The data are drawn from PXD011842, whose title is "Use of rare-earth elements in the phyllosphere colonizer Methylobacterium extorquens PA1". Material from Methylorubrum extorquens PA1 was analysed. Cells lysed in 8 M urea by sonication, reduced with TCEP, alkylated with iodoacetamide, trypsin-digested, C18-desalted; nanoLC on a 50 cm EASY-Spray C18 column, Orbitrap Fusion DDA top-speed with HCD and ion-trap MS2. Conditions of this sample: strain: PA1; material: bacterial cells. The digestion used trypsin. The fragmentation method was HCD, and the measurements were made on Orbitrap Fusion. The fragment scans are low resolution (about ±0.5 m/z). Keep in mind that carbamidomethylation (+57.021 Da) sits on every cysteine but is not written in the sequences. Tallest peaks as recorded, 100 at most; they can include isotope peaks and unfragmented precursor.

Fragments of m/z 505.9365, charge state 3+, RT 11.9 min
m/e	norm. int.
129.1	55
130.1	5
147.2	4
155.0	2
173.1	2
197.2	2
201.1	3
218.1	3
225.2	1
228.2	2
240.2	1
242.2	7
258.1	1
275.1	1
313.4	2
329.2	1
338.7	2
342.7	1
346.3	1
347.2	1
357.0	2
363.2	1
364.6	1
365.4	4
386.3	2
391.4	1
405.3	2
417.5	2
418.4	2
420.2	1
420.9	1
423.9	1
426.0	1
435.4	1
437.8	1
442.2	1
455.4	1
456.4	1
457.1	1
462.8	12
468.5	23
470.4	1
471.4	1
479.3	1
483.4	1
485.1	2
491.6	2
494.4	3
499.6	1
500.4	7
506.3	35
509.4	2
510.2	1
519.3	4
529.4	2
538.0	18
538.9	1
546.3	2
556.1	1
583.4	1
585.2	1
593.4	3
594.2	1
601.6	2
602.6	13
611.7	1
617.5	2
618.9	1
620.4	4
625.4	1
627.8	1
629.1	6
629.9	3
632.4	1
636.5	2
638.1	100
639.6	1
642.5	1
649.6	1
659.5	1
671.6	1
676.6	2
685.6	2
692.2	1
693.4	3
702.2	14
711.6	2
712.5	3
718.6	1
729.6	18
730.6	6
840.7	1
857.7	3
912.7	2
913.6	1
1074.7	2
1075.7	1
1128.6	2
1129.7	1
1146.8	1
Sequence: LKAEGCQPIRSEK
Reliability: 0.99
Calculated mass: 1514.7875 Da | Bond coverage: 8 of 12 | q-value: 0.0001 | Precursor neutral mass: 1514.788 Da | Residues the ladder does not order: G5-C6, P8-I9, R10-E12
Ion assignments: 129.1 y1-H2O | 147.2 y1 | 242.2 b2 | 313.4 b3 | 365.4 y6²⁺ | 468.5 y12³⁺ | 519.3 y4 | 538.0 y9²⁺ | 593.4 y10-H2O²⁺ | 602.6 y10²⁺ | 638.1 y11²⁺ | 685.6 b12²⁺ | 702.2 y12²⁺ | 712.5 y6-NH3 | 729.6 y6 | 730.6 y6 M+1 | 857.7 y7